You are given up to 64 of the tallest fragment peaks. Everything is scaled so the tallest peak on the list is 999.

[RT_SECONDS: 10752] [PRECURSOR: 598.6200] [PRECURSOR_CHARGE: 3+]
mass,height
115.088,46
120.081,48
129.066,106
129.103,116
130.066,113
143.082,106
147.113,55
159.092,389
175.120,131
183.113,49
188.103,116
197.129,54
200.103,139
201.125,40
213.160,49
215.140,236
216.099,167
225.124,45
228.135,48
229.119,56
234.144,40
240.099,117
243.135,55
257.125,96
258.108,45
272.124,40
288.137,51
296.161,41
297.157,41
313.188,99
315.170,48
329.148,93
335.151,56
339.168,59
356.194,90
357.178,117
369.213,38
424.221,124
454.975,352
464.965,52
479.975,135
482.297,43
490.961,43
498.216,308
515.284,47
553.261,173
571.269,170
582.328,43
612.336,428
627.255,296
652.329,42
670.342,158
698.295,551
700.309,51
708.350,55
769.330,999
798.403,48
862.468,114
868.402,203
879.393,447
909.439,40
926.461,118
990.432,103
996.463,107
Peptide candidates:
1. ELAQQ(+0.98)VQQVAAEYC(+57.02)R | 0.95
Modifications: deamidation on Q5 and carbamidomethylation on C14
Molecular formula: C75H120N22O27S
Theoretical neutral mass: 1792.8414 Da
Precursor mass error: -1.8 ppm
Intensity explained: 58%
Bond coverage: 11 of 14
Organism: Homo sapiens
Precursor neutral mass: 1792.838 Da
Assignments:
* 115.088 = internal AA-CO
* 143.082 = internal AA
* 175.120 = y1+
* 200.103 = internal AQ
* 201.125 = internal Q(+0.98)V-CO
* 215.140 = a2+
* 225.124 = b2-H2O+
* 228.135 = internal VQ
* 229.119 = internal Q(+0.98)V
* 243.135 = b2+
* 257.125 = internal QQ
* 258.108 = internal QQ(+0.98)
* 272.124 = internal AAE
* 296.161 = b3-H2O+
* 313.188 = internal LAQ
* 329.148 = internal AQQ(+0.98)
* 335.151 = y2+
* 356.194 = internal VQQ
* 357.178 = internal QQ(+0.98)V
* 424.221 = b4-H2O+
* 498.216 = y3+
* 553.261 = b5-H2O+
* 571.269 = b5+
* 627.255 = y4+
* 652.329 = b6-H2O+
* 670.342 = b6+
* 698.295 = y5+
* 769.330 = y6+
* 798.403 = b7+
* 868.402 = y7+
* 909.439 = b8-NH3+
* 926.461 = b8+
* 996.463 = y8+

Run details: The biological material was derived from Homo sapiens. Recorded for this sample: strain: HEK293T; material: cells; method: Q Exactive, data-dependent MS/MS. Proteolysis was carried out with trypsin. MS2 fragmentation method: HCD.